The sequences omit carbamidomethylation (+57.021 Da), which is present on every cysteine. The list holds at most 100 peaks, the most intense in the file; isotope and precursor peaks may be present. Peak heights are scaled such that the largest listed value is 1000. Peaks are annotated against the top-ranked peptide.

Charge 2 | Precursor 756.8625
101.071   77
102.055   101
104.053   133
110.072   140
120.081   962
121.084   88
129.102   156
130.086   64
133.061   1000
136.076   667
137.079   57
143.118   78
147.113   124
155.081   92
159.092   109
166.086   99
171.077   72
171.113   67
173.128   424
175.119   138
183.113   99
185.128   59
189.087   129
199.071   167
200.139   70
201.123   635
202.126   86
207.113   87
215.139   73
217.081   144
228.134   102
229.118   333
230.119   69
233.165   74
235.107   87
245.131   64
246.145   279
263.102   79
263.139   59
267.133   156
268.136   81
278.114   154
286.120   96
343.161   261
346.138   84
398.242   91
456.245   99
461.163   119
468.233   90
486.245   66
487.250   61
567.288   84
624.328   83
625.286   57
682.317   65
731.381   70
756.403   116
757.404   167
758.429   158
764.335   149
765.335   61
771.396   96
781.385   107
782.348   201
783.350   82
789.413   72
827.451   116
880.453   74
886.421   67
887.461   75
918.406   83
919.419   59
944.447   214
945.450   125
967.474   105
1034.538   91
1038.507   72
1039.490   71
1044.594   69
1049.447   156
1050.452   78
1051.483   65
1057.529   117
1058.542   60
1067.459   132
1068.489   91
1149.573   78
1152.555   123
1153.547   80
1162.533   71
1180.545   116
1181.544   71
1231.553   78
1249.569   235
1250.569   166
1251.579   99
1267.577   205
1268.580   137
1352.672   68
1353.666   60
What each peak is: a1 (102.055), M immonium (104.053), F immonium (120.081), F immonium 13C (121.084), y1 (133.061), int(PG) (155.081), int(IS-CO) (173.128), int(IS-H2O) (183.113), a2 (189.087), b2-H2O (199.071), int(IS) (201.123), int(IS) 13C (202.126), int(SF-CO) (207.113), b2 (217.081), y2-H2O (228.134), y2-NH3 (229.118), y2-NH3 13C (230.119), int(SF) (235.107), int(MI) (245.131), y2 (246.145), int(FD) (263.102), int(PGM) (286.120), b3-H2O (346.138), b4-H2O (461.163), b11-H2O++ (625.286), b12-NH3++ (682.317), y7 (731.381), b6-H2O (764.335), b6-H2O 13C (765.335), b6 (782.348), b6 13C (783.350), b8-H2O (918.406), y9 (1034.538), b9-H2O (1049.447), b9-H2O 13C (1050.452), b9 (1067.459), y10 (1149.573), a10 (1152.555), b10-H2O (1162.533), b10 (1180.545), b10 13C (1181.544), b11-H2O (1249.569), b11-H2O 13C (1250.569), b11-H2O 13C2 (1251.579), b11 (1267.577), b11 13C (1268.580)
Best match: ESFDFRPGMISIN
Confidence: very high, 99%
Alternatives: nothing close
Molecular formula: C67H101N17O21S; Precursor mass error: +1.7 ppm; Explained intensity: 58%; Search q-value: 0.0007; Observed mass: 1511.710 Da; Peptide ends: one end was not made by the enzyme

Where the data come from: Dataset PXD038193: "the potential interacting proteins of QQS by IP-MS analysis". Sample: Arabidopsis thaliana. Sample conditions: material: anthers; time: flower stage 12-15; genotype: QQS overexpression (35S:QQS-Flag); extract: anti-FLAG immunoprecipitation. Digestion enzyme: trypsin. The instrument was LTQ, and the fragmentation method was HCD.